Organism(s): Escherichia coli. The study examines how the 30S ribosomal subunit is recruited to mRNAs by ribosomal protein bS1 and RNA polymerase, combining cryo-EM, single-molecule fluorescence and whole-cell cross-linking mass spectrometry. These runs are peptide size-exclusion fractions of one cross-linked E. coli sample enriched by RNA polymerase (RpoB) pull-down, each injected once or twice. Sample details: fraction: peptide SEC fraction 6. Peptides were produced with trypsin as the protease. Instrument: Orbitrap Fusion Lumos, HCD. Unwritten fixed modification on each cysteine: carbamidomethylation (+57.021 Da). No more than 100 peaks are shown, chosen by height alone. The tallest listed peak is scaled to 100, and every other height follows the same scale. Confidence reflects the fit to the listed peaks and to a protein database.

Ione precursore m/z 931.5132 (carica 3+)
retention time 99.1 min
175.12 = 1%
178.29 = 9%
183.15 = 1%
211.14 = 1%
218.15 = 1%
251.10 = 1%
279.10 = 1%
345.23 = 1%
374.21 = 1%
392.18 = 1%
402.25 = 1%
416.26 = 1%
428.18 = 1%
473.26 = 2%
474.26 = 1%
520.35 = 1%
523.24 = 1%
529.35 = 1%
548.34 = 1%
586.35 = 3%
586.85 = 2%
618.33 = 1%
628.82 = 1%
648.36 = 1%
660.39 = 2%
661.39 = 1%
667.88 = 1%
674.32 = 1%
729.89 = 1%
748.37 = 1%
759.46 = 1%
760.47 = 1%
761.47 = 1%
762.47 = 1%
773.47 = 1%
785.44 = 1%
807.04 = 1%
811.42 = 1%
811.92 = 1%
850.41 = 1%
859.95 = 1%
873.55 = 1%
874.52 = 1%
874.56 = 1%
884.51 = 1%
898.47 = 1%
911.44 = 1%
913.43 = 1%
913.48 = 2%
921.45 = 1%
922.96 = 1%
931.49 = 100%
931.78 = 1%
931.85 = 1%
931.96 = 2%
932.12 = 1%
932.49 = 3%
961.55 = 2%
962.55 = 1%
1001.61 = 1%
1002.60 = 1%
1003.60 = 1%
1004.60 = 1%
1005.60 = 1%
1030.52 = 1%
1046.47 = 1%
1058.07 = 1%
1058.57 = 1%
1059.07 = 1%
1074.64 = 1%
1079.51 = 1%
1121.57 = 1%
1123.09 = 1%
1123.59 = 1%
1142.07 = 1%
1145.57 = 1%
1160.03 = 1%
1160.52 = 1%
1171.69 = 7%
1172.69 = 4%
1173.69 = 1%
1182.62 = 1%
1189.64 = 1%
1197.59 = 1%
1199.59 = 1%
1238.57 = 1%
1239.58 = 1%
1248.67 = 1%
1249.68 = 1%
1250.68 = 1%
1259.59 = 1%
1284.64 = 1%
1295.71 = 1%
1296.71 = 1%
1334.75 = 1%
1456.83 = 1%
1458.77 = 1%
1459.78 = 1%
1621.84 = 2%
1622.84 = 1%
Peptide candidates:
- [-17.0265]-QLLPIYDKPMIYYPLSTLMLAGIR, probability 99%
PTMs: cyclisation to pyroglutamate on the N-terminus
Formula: C133H210N28O33S2
Theoretical neutral mass: 2791.5057 Da
Bond coverage: 14 of 23
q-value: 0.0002
Observed mass: 2791.518 Da
Stretches of unproven order: Q1-I5, Y6-M10, G22-I23
Peak identities:
1171.69 y11
1172.69 y11 isotope
586.35 y11(2+)
961.55 y9
1621.84 b13
586.85 y11(2+) isotope
660.39 y6
1295.71 b11
874.52 y8
1459.78 b12 isotope
1622.84 b13 isotope
773.47 y7
729.89 b12(2+)
1458.77 b12
1296.71 b11 isotope
416.26 y4
962.55 y9 isotope
345.23 y3
1074.64 y10
1173.69 y11 2nd isotope
1058.57 b18-H2O(2+) isotope
529.35 y5
811.42 b13(2+)
648.36 b11(2+)
1058.07 b18-H2O(2+)
1123.09 y19(2+)
548.34 b5
667.88 y12(2+)
661.39 y6 isotope
1123.59 y19(2+) isotope
811.92 b13(2+) isotope
1059.07 b18-H2O(2+) 2nd isotope
392.18 int IYD
1182.62 b10
520.35 a5
175.12 y1
1334.75 y12
374.21 int PIY
859.95 b14(2+)